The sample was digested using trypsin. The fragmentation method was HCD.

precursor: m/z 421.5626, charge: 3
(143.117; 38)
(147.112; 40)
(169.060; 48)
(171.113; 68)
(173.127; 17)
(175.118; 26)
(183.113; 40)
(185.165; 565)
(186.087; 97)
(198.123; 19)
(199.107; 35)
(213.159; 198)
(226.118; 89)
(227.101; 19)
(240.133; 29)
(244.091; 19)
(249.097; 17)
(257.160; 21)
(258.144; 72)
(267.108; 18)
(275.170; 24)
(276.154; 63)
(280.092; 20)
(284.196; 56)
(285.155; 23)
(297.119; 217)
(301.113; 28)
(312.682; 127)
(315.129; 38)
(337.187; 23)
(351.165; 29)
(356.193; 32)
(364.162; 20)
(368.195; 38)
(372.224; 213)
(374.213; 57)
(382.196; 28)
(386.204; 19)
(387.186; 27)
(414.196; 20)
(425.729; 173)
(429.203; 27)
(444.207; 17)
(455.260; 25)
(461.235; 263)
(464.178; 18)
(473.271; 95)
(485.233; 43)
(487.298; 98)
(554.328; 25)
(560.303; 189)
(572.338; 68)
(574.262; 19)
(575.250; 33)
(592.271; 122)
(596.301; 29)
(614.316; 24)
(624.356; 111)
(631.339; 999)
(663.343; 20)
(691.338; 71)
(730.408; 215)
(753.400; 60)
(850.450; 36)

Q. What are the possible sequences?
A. KNEGYVVTPQK (almost certain, 99%)

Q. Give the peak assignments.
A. 372.224 [y3] | 592.271 [b5] | 473.271 [y4] | 226.118 [b2-NH3] | 258.144 [y2-NH3] | 691.338 [b6] | 572.338 [y5] | 147.112 [y1] | 575.250 [b5-NH3] | 455.260 [y4-H2O] | 554.328 [y5-H2O] | 275.170 [y2] | 257.160 [y2-H2O] | 663.343 [a6] | 574.262 [b5-H2O]
Likely interfering peptide: EGQVPEHIQAR (3+, m/z 421.89): 175.118 [y1] | 315.129 [b3] | 374.213 [y3] | 414.196 [b4] | 487.298 [y4] | 624.356 [y5] | 753.400 [y6] | 850.450 [y7]